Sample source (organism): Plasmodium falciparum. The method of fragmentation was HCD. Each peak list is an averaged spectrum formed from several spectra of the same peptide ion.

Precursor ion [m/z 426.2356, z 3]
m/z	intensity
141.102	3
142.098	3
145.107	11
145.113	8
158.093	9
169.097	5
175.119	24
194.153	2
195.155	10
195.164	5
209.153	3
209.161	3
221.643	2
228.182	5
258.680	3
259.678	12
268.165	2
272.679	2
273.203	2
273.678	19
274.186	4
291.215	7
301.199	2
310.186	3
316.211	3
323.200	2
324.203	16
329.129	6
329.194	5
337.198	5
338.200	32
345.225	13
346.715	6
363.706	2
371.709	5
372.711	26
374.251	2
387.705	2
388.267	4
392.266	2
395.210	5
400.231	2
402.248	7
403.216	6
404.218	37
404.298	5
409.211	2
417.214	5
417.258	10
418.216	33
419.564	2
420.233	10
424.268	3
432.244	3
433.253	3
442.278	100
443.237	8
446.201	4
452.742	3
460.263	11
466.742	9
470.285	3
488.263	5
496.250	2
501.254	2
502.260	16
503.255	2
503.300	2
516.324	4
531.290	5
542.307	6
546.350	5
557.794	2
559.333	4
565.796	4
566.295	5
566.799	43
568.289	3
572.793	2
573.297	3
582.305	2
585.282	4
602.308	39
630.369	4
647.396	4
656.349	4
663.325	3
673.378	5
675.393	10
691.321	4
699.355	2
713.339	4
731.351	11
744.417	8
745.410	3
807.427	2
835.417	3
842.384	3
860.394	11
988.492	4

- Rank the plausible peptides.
  1. (+144.10)-K(+144.10)EEC(+57.02)PAVR (confidence 99%)

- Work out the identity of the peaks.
  141.102 -> int PA-CO | 145.107 -> whole tag | 158.093 -> y1-NH3 | 169.097 -> int PA | 175.119 -> y1 | 221.643 -> y4^2 | 268.165 -> int PAV | 273.678 -> b2^2 | 274.186 -> y2 | 329.129 -> int C(+57.02)PA | 329.194 -> b3-H2O^2 | 338.200 -> b3^2 | 345.225 -> y3 | 409.211 -> b4-H2O^2 | 418.216 -> b4^2 | 420.233 -> parent-H2O^3 | 424.268 -> y4-H2O | 442.278 -> y4 | 466.742 -> b5^2 | 502.260 -> b6^2 | 546.350 -> b2 | 585.282 -> y5-NH3 | 602.308 -> y5 | 647.396 -> a3 | 675.393 -> b3 | 713.339 -> y6-H2O | 731.351 -> y6 | 807.427 -> a4 | 835.417 -> b4 | 842.384 -> y7-H2O | 860.394 -> y7